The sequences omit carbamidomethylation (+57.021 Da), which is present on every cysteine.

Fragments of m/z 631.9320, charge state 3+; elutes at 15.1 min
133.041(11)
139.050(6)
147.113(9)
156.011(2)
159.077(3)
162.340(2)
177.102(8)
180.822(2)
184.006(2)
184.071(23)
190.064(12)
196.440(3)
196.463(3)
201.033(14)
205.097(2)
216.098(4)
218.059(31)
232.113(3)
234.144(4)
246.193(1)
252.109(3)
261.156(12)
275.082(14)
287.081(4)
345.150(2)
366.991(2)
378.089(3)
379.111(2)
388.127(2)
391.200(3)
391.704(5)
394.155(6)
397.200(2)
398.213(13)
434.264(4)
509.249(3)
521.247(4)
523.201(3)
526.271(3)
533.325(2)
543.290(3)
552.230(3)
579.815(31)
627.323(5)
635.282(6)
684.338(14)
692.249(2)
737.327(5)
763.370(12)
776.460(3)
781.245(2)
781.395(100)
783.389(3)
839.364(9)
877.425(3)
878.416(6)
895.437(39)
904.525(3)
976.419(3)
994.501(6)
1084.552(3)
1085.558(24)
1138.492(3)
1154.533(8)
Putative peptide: GCGFTGCCVNPGTQHNK
Match probability: 0.99
Modified residues: only the fixed ones | Chemical formula: C75H116N26O26S3 | Cleavages seen: 13 of 16 | Species: Sordaria macrospora | Order not fixed by the main ion series: G1-C2, F4-T5, G6-C7
Fragment ions:
* 147.113 = y1
* 159.077 = int. TG
* 177.102 = int. GF-28
* 190.064 = a2
* 205.097 = int. GF
* 218.059 = b2
* 252.109 = int. HN
* 261.156 = y2
* 275.082 = b3
* 378.089 = int. GCC
* 391.200 = y7^2+
* 398.213 = y3
* 509.249 = y4-17
* 521.247 = int. PGTQH
* 523.201 = b5
* 526.271 = y4
* 627.323 = y5
* 684.338 = y6
* 763.370 = y7-18
* 781.395 = y7
* 877.425 = y8-18
* 878.416 = y8-17
* 895.437 = y8
* 994.501 = y9
* 1154.533 = y10

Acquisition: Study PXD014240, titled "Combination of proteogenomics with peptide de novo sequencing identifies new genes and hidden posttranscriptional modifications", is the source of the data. Sample: Sordaria macrospora. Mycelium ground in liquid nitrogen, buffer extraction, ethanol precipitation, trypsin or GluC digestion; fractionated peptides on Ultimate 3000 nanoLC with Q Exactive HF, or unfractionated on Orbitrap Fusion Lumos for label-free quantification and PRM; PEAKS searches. Experimental condition: strain: R19027 (wild type); genotype: wild type; genome: PRJNA391581; material: mycelium; time: 7 days; medium: BMM liquid medium; method: trypsin digestion, pH 8. Protease: trypsin.